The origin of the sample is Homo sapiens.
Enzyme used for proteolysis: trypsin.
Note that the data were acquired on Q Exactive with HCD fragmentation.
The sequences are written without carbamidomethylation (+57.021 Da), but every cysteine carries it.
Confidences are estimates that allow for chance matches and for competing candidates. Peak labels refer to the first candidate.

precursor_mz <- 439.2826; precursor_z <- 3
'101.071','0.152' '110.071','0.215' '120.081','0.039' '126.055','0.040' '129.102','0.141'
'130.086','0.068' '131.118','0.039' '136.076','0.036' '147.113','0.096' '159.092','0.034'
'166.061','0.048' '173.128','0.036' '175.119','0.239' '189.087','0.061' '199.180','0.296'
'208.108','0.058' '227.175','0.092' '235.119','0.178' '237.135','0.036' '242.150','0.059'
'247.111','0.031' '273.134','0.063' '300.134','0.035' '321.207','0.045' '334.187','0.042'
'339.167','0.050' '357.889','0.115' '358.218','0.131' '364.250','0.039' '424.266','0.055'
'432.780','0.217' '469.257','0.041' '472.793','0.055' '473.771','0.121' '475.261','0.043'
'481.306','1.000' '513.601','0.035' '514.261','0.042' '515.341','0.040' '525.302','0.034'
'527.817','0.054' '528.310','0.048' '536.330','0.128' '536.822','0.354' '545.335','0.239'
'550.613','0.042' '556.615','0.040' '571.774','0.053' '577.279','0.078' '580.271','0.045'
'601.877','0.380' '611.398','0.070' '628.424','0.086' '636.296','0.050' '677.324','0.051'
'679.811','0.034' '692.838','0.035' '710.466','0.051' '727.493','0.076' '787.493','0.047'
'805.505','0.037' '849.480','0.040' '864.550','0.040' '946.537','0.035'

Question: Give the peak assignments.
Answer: [(175.119, "y1 +R"), (515.341, "y4 +ALR"), (628.424, "y5 +I"), (727.493, "y6 +V"), (364.250, "y6 2+"), (864.550, "y7 +H"), (432.780, "y7 2+"), (481.306, "y8 2+ +P"), (321.207, "y8 3+"), (545.335, "y9 2+ +Q"), (601.877, "y10 2+ +L"), (227.175, "b2 +IL"), (611.398, "y5-NH3"), (710.466, "y6-NH3"), (424.266, "y7-NH3 2+"), (472.793, "y8-NH3 2+"), (536.822, "y9-NH3 2+"), (199.180, "a2"), (235.119, "PH internal"), (237.135, "HV internal"), (242.150, "LQ internal"), (334.187, "PHV internal"), (101.071, "immonium Q"), (110.071, "immonium H")]

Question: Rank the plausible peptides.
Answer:
* ILQPHVIALRR [99%]